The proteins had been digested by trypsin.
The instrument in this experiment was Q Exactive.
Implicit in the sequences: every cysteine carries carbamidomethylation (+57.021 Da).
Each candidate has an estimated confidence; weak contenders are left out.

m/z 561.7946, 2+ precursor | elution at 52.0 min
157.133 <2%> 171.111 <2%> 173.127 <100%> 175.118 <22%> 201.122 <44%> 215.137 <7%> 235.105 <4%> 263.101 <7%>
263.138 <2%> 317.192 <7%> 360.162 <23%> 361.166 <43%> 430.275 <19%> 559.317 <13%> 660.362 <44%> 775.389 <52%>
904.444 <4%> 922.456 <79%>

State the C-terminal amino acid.
Residue: arginine (R).

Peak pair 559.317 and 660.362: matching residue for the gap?
Observed 101.045, residue mass 101.048, matched to threonine (T).

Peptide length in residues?
The peptide is 10 residues long.

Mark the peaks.
175.118 (y(1) +R), 317.192 (y(3) +AA), 430.275 (y(4) +L), 559.317 (y(5) +E), 660.362 (y(6) +T), 775.389 (y(7) +D), 922.456 (y(8) +F), 201.122 (b(2) +SL), 904.444 (y(8)-H2O), 173.127 (a(2)), 235.105 (internal-FD-CO), 263.101 (internal-FD)

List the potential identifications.
SLFDTELAAR
Estimated confidence: 99%
Next best: nothing close

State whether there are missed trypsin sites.
No, none.